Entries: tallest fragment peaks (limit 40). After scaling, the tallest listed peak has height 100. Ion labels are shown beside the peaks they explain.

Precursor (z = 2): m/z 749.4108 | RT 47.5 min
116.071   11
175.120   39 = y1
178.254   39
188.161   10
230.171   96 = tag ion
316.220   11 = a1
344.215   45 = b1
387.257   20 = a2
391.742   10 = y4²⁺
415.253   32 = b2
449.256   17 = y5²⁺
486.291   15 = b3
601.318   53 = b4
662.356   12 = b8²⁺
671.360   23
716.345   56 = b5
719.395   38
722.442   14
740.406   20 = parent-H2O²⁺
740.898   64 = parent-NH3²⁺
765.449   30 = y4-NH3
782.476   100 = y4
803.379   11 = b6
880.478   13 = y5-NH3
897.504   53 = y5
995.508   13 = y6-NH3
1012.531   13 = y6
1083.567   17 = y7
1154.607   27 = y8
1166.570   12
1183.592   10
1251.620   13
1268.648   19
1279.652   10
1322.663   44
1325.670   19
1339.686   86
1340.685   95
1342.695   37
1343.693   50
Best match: (+229.16)-NAADDSYK(+229.16)R
Chance of being right: 99%
Chemical formula: C58[13C]8H106N16[15N]2O21 | Share of listed intensity explained: 59% | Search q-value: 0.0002 | Protein: RNA binding S1 domain protein (Dhaf_1388, B8G2C6) | Residues: 262-270 | Organism: Desulfitobacterium hafniense

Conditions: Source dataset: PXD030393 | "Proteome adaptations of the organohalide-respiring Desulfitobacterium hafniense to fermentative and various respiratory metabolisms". This one is from Desulfitobacterium hafniense DCB-2. Sample conditions: strain: DCB-2; material: cells; extract: OFF-Gel peptide fraction; fraction: 07. Digest: trypsin. The measurements used Orbitrap Fusion Lumos as the mass spectrometer and HCD for fragmentation.